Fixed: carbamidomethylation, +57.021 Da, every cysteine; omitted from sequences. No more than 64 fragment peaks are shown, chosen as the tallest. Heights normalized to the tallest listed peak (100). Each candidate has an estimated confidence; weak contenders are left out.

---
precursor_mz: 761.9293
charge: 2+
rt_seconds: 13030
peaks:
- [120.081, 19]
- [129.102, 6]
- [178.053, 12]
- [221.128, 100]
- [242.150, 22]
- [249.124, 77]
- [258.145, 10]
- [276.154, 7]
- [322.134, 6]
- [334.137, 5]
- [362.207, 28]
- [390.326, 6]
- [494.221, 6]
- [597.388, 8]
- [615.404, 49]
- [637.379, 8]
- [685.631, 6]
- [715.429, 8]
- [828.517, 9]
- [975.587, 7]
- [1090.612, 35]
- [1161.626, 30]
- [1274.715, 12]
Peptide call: TFLADFLVNLLEK
How sure: 0.99
Modifications: none
Elemental formula: C73H115N15O20
Calculated mass: 1521.8443 Da
Explained intensity: 68%
Precursor neutral mass: 1521.844 Da
Interpreted peaks:
m/z 276.15: y2 +EK
m/z 715.43: y6
m/z 828.52: y7 +L
m/z 975.59: y8 +F
m/z 1090.61: y9 +D
m/z 1274.72: y11 +LA
m/z 249.12: b2 +TF
m/z 362.21: b3 +L
m/z 129.10: y1-H2O
m/z 258.15: y2-H2O
m/z 221.13: a2
m/z 334.14: internal ADF
m/z 120.08: imm(F)

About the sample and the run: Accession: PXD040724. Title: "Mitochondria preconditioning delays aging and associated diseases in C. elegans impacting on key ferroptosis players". Biological source: Caenorhabditis elegans. Sample conditions: material: whole worms; extract: tryptic digest of worm lysate. Protein cleavage by trypsin. Instrument of acquisition: Q Exactive.